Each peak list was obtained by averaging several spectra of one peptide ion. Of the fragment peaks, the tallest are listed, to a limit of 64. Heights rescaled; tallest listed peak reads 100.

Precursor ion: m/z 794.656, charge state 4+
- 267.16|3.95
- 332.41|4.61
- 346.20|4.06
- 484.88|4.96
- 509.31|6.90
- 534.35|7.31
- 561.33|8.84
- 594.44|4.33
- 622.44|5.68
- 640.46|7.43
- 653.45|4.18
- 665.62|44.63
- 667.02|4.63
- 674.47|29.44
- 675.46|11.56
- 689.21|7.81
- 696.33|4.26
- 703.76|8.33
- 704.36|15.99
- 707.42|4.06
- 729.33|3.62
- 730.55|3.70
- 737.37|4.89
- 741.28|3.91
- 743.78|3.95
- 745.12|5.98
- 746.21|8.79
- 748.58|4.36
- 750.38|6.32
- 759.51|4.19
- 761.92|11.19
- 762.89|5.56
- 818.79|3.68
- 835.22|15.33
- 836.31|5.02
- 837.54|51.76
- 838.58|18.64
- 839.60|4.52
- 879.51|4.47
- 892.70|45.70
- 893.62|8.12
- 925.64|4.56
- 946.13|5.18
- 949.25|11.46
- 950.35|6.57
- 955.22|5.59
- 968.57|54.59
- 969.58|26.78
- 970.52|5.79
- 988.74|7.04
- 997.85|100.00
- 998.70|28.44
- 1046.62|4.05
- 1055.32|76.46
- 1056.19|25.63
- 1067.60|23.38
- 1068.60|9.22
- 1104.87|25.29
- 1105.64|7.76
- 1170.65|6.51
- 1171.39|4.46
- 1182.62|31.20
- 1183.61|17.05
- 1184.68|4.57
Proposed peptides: {"KGFEVIYMVDPIDEYAVQQLKDFDGKK": "almost certain"}
Modifications: none; Backbone bonds with an ion: 11 of 26
Interpreted peaks:
y3	332.41
b8(2+)	484.88
b9(2+)	534.35
b5	561.33
y5	594.44
b11(2+)	640.46
y11(2+)	653.45
y17(3+)	665.62
b6	674.47
b6 13C	675.46
y18(3+)	703.76
y14(2+)	835.22
y7 or b7	837.54
y15(2+)	892.70
y16(2+)	949.25
b8	968.57
b8 13C	969.58
y17(2+) or y25(3+)	997.85
y18(2+)	1055.32
b9	1067.60
b9 13C	1068.60
y19(2+) or b19-18(2+)	1104.87
b10	1182.62
b10 13C	1183.61

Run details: The sample material stems from Plasmodium falciparum. The spectra were recorded with CID fragmentation. Expect fragment mass errors of up to 0.5 m/z.